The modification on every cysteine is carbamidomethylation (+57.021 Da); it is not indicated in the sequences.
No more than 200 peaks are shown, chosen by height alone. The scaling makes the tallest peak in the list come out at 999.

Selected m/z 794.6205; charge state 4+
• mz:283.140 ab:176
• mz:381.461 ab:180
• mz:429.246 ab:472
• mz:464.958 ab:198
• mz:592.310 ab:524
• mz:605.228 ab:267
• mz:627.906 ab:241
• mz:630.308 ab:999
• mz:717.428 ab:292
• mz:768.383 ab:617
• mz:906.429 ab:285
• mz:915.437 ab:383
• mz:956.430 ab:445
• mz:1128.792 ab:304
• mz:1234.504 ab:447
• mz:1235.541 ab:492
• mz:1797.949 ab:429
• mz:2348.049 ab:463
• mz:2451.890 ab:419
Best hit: KASDLDPNDYDIFFGSAGHGTLFDYPNAK
Confidence: 0.60
Fragment matches: y4 at 429.246 | y5 at 592.310 | b6 at 630.308 | b9 at 956.430 | b11 at 1234.504 | y17-17^2 at 906.429 | internal PNA at 283.140

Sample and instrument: Sample from Candida albicans. Sample details: strain: T0; genotype: wild type; material: cells; medium: YPD; time: exponential phase (OD 1.0-1.5). The peptides result from digestion with trypsin. The instrument was Q Exactive.